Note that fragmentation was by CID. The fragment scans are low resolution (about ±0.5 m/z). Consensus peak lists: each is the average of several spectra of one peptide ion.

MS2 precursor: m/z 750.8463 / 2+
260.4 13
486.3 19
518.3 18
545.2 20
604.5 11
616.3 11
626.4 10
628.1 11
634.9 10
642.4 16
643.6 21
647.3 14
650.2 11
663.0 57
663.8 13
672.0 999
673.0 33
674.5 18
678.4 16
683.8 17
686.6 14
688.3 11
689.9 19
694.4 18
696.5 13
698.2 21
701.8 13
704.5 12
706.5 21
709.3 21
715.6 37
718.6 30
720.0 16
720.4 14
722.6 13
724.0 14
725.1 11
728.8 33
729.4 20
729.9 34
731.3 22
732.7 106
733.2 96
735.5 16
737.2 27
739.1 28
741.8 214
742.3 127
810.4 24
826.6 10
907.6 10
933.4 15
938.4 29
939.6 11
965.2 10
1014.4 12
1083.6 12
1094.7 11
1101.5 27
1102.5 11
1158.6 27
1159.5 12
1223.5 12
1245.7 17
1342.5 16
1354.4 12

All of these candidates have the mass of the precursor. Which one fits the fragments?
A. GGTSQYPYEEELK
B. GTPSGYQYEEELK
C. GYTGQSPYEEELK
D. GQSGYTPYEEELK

GTPSGYQYEEELK, candidate B. Matches among the b and y ions: 8 for A, 12 for B, 7 for C and 7 for D.

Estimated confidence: 99%
Explained peaks: 810.4 (y6); 938.4 (y7 +Q); 1101.5 (y8 +Y); 1158.6 (y9 +G); 672.0 (y11 2+ +PS); 663.0 (y11-H2O 2+); 545.2 (b6-H2O); 741.8 (precursor-H2O 2+); 939.6 (y7 isotope); 1102.5 (y8 isotope); 1159.5 (y9 isotope)